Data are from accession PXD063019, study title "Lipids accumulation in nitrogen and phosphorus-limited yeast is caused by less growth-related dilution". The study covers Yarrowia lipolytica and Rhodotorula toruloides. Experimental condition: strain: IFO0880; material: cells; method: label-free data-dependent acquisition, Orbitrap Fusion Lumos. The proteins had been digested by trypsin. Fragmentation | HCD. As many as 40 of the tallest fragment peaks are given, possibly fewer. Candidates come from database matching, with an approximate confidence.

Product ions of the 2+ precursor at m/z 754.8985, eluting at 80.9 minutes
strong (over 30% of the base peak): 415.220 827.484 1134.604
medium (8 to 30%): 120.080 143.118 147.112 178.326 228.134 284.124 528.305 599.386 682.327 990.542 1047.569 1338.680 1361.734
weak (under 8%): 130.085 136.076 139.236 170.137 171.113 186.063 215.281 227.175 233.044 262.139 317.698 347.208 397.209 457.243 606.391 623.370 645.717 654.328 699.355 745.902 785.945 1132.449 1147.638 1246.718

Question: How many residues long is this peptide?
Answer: Number of residues: 14.

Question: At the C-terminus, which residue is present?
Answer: Arginine [R].

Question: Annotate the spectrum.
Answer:
599.386 y5
827.484 y7 +PM
990.542 y8 +Y
1047.569 y9 +G
1134.604 y10 +S
1338.680 y12 +GF
171.113 b2 +AV
228.134 b3 +G
682.327 b7
143.118 a2
654.328 a7
745.902 parent-18^2
227.175 internal-LL
120.080 Imm-F
136.076 Imm-Y

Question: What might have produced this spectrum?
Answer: AVGFSGYPMPTLLR 99%

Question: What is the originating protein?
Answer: D-arabinose 1-dehydrogenase (Rt10032_c01g0494, A0A511K841, Rhodotorula toruloides), residues 213 to 226; the same sequence is also encoded elsewhere (other genes: 2).

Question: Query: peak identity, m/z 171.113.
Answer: At m/z 171.113 the ion is b2, which denotes the first 2 residues (AV), charge 1+.